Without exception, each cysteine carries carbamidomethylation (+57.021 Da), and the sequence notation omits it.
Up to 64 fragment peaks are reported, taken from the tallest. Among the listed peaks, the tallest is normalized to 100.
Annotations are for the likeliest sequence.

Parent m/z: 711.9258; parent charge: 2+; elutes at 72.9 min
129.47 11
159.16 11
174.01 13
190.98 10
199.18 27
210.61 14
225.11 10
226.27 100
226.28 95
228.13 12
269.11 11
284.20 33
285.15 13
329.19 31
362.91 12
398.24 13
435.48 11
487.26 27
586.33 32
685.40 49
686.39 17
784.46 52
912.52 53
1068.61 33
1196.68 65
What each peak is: y3 +PGR = 329.19, y5 +GT = 487.26, y6 +V = 586.33, y7 +V = 685.40, y8 +V = 784.46, y9 +Q = 912.52, y11 +GV = 1068.61, y13 +GA = 1196.68, b3 +ILG = 284.20, a2 = 199.18, int(VQ) = 228.13, int(GVQ) = 285.15
Top candidate: ILGAGVQVVVGTPGR (high)
Modifications: none
Chemical formula: C63H111N19O18
Calculated mass: 1421.8354 Da
Bonds covered: 9 of 14
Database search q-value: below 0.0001
From protein: RNA helicase (CHLRE_06g298650v5, A0A2K3DQS2)
Protein's organism: Chlamydomonas reinhardtii

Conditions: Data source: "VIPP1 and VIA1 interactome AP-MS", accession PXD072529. The study's record names Synechocystis sp. PCC 6803 and Chlamydomonas reinhardtii. The sample: extract: co-immunoprecipitation eluate, in-gel trypsin digest. The protease here was trypsin. For these spectra the fragmentation method was HCD.